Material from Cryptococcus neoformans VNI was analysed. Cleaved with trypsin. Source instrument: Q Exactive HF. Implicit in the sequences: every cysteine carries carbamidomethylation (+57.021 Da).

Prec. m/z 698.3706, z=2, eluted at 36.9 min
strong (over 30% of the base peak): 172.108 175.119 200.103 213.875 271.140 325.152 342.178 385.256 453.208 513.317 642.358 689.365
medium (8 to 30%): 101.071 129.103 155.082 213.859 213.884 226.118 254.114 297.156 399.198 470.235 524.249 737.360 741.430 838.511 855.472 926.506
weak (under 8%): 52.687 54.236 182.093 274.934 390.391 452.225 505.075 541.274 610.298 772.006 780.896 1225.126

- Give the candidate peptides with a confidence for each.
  {"QAAAQANVEQPIR": "very strong"}

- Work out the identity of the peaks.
  101.071 a1
172.108 a2
175.119 y1
182.093 b2-H2O
200.103 b2
226.118 internal-QP
254.114 b3-NH3
271.140 b3
325.152 b4-NH3
342.178 b4
385.256 y3
452.225 b5-H2O
453.208 b5-NH3
470.235 b5
513.317 y4
524.249 b6-NH3
541.274 b6
642.358 y5
689.365 p-H2O^2+
737.360 b8-NH3
741.430 y6
855.472 y7
926.506 y8

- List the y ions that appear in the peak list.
  y1, y3, y4, y5, y6, y7 and y8.

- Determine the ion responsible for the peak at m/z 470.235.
  The peak at m/z 470.235 is the ion b5, which here means the first 5 residues (QAAAQ), charge 1+.